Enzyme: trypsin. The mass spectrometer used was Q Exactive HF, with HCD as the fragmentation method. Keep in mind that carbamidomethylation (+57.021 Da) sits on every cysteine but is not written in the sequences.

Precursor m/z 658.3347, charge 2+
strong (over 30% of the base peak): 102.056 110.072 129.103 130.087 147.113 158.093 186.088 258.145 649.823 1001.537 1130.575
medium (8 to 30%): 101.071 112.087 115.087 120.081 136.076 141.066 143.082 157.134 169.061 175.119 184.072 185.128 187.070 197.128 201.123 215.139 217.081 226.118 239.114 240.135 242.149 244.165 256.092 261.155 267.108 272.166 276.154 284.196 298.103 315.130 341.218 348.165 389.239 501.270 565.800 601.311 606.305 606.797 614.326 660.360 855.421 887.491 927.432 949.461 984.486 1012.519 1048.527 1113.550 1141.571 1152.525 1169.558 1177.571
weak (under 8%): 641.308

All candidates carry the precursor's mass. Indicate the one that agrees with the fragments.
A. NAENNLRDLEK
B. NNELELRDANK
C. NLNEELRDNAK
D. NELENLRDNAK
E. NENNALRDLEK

A
Series b and y, matched ions: 14 for A, 5 for B, 4 for C, 4 for D and 7 for E.

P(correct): 99%
Annotation:
147.113 y1
276.154 y2
389.239 y3
660.360 y5
887.491 y7
1001.537 y8
501.270 y8(2+)
1130.575 y9
565.800 y9(2+)
601.311 y10(2+)
186.088 b2
315.130 b3
927.432 b8
1169.558 b10
129.103 y1-H2O
130.087 y1-NH3
258.145 y2-H2O
1113.550 y9-NH3
169.061 b2-NH3
298.103 b3-NH3
1152.525 b10-NH3
158.093 a2
649.823 precursor-NH3(2+)
102.056 imm(E)
112.087 imm(R-NH3)